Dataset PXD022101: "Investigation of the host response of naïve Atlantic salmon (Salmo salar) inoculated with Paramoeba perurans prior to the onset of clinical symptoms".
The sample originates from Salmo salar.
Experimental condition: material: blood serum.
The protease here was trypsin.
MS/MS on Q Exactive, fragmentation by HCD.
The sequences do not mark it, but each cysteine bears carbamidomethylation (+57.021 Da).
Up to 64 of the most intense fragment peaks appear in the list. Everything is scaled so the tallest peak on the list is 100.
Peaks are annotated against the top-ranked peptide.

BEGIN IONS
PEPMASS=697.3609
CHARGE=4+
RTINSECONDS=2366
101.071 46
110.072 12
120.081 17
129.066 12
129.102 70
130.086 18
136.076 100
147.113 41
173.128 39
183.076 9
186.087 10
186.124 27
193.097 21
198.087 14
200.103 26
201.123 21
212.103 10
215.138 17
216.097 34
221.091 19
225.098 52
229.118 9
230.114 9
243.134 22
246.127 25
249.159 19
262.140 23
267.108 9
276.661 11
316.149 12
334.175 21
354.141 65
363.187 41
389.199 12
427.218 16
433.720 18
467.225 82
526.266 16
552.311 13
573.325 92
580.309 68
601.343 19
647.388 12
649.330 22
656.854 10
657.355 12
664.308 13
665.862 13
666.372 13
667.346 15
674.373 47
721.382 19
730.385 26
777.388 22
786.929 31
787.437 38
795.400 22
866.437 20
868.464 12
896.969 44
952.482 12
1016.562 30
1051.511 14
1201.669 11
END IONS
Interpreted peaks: y1 at 147.113, y2 at 262.140, y3 at 363.187, y5 at 573.325, y6 at 674.373, y9 at 1016.562, y11 at 1201.669, y11++ at 601.343, y12++ at 665.862, y13++ at 730.385, y14++ at 786.929, y15++ at 868.464, y16++ at 896.969, b2 at 225.098, b3 at 354.141, b4 at 467.225, b5 at 580.309, b6 at 667.346, b6++ at 334.175, b7 at 795.400, b8 at 866.437, b8++ at 433.720, b10 at 1051.511, b10++ at 526.266, y1-H2O at 129.102, y1-NH3 at 130.086, y12-H2O++ at 656.854, y13-H2O++ at 721.382, y17-NH3++ at 952.482, b6-H2O at 649.330, b7-H2O at 777.388, b7-H2O++ at 389.199, a5 at 552.311, IS-CO internal at 173.128, QG internal at 186.087, GK internal at 186.124, GY-CO internal at 193.097, SQ-H2O internal at 198.087, QA internal at 200.103, IS internal at 201.123, TQ-H2O internal at 212.103, IT internal at 215.138, SQ internal at 216.097, GY internal at 221.091, TQ internal at 230.114, EL internal at 243.134, HE internal at 267.108, PLTD internal at 427.218, immonium Q at 101.071, immonium H at 110.072, immonium Y at 136.076, y12-H2O++ 13C at 657.355, y14++ 13C at 787.437
ID: SHELISQAQGYLEEGKTQITPLTDK [99%]
Modifications: none
Elemental formula: C121H196N32O43
Monoisotopic mass: 2785.4134 Da
Cleavages seen: 19 of 24
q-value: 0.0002
Order not fixed by the main ion series: S1-H2, G15-K16, T17-I19, P21-L22